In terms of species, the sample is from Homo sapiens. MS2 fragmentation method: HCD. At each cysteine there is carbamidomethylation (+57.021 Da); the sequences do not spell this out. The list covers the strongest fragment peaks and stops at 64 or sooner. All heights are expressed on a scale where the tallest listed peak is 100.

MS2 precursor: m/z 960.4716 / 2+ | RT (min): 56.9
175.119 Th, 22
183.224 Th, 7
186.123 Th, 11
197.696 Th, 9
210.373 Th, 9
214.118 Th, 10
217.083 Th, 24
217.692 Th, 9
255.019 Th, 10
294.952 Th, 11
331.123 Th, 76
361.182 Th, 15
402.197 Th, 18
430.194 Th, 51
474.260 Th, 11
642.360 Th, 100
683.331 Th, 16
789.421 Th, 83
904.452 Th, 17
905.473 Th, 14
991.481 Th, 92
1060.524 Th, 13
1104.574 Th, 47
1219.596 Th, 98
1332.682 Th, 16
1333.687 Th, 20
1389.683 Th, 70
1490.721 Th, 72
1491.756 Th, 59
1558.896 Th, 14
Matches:
1) SENVTGLDLSDFPALADR, 99%
Modifications: none
Chemical formula: C82H130N22O31
Monoisotopic mass: 1918.9272 Da
Error: +0.7 ppm
Share of listed intensity explained: 85%
Bonds covered: 14 of 17
Protein: CCR4-NOT transcription complex subunit 2 (CNOT2, Q9NZN8)
Location: 219-236
Order not fixed by the main ion series: S1-E2, P13-A14, A16-D17
Interpreted peaks: y1 (175.119) | internal-NV-CO (186.123) | internal-NV (214.118) | b2 (217.083) | b3 (331.123) | y3 (361.182) | a4 (402.197) | b4 (430.194) | y4 (474.260) | y6 (642.360) | b7-H2O (683.331) | y7 (789.421) | y8 (904.452) | y9 (991.481) | y10 (1104.574) | y11 (1219.596) | y12 (1332.682) | y12 M+1 (1333.687) | y13 (1389.683) | y14 (1490.721)